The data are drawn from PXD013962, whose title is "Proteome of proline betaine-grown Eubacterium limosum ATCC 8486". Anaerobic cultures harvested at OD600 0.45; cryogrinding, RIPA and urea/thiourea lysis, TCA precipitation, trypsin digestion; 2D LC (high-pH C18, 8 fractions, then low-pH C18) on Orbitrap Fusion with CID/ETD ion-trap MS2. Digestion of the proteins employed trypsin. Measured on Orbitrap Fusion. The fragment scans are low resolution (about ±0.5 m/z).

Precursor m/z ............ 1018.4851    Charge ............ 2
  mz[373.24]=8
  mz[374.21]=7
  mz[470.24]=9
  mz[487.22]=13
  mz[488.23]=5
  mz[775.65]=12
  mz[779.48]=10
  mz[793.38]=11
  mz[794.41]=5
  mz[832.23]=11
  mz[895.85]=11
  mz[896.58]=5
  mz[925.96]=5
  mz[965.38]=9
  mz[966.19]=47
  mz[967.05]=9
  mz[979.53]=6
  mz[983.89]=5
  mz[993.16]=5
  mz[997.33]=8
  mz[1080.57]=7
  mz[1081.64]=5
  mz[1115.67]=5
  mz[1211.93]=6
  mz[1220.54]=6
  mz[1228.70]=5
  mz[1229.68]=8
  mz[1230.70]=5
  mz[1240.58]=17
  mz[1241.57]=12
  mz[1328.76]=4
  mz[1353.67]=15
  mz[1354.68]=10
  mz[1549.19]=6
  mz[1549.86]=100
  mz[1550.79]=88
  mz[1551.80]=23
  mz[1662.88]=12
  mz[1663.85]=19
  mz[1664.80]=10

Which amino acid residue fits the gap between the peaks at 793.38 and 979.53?
The two peaks differ by 186.15; this matches tryptophan (W), residue mass 186.08.

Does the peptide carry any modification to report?
Yes, the peptide carries carbamidomethylation on C9.

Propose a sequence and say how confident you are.
NAGMLPVLC[Carbamidomethyl]TWGFTDPEK
Confidence: 99%
Runners-up: none

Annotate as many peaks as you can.
373.24 y3, 793.38 y7, 979.53 y8, 1080.57 y9, 1240.58 y10, 1353.67 y11, 1549.86 y13, 775.65 y13²⁺, 1662.88 y14, 832.23 y14²⁺, 925.96 y16²⁺, 374.21 b4, 487.22 b5, 1663.85 b15, 779.48 b8-NH3, 470.24 b5-NH3 or y4-H2O, 794.41 y7 isotope, 1081.64 y9 isotope, 1241.57 y10 isotope, 1354.68 y11 isotope, 1550.79 y13 isotope, 1664.80 b15 isotope

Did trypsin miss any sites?
There are none.